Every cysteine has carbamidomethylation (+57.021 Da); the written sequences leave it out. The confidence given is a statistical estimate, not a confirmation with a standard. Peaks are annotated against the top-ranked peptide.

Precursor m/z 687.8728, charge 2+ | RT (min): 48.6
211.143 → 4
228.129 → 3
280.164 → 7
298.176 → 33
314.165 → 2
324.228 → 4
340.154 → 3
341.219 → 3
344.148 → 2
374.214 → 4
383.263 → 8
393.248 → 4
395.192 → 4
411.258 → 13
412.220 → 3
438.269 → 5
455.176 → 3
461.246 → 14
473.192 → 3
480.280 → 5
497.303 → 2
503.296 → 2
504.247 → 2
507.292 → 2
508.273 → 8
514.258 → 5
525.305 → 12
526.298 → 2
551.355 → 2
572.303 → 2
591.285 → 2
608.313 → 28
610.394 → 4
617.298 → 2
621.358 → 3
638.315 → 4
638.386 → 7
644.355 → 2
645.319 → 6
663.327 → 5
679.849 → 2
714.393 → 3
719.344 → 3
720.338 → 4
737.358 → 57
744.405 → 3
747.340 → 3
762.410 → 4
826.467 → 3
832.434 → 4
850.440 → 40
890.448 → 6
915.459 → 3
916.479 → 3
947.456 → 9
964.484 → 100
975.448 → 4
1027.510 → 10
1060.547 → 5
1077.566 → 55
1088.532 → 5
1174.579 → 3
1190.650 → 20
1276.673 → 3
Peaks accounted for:
m/z 374.214: y3
m/z 461.246: y4
m/z 608.313: y5
m/z 737.358: y6
m/z 850.440: y7
m/z 964.484: y8
m/z 1077.566: y9
m/z 1190.650: y10
m/z 644.355: y11^2+
m/z 298.176: b3
m/z 411.258: b4
m/z 525.305: b5
m/z 638.386: b6
m/z 591.285: y5-NH3
m/z 719.344: y6-H2O
m/z 832.434: y7-H2O
m/z 947.456: y8-NH3
m/z 1060.547: y9-NH3
m/z 280.164: b3-H2O
m/z 393.248: b4-H2O
m/z 507.292: b5-H2O
m/z 508.273: b5-NH3
m/z 621.358: b6-NH3
m/z 383.263: a4
m/z 610.394: a6
m/z 211.143: internal PL
m/z 324.228: internal PLL
m/z 341.219: internal LLN
m/z 438.269: internal PLLN
m/z 504.247: internal NIEF
m/z 551.355: internal PLLNI
Sequences that fit:
1. SPLLNIEFSQAR (confidence 99%)
Modifications: none
Chemical formula: C61H99N17O19
Calculated mass: 1373.7303 Da
Precursor mass error: +0.5 ppm
Intensity explained: 80%
Bond coverage: 9 of 11
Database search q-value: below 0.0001

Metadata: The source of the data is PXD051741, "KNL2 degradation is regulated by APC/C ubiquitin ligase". Taxon: Arabidopsis thaliana. The digest was prepared with trypsin. For these measurements the instrument was maXis.